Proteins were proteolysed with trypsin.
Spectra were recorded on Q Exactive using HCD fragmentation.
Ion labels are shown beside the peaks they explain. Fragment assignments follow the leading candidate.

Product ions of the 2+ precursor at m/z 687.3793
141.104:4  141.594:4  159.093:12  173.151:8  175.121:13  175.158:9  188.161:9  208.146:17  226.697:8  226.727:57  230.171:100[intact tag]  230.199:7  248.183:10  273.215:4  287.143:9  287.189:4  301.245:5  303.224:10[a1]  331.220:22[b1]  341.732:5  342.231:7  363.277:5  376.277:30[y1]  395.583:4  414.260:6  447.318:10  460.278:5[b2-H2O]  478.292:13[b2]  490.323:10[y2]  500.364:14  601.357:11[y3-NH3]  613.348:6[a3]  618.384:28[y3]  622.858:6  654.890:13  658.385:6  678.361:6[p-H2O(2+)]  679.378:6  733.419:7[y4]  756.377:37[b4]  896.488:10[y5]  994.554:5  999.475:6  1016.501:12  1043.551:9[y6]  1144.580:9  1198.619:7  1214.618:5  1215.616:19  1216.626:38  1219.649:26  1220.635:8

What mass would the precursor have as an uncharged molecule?
1372.744 Da, from (m/z − 1.00728) × 2.

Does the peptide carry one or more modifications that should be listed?
The answer is yes: a TMT 6/10/11-plex tag on the N-terminus and a TMT 6/10/11-plex tag on K7.

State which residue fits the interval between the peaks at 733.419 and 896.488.
The spacing of 163.069 matches tyrosine (Y), whose residue mass is 163.063.

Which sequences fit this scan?
[TMT6plex]-TFYDQNK[TMT6plex] (0.90)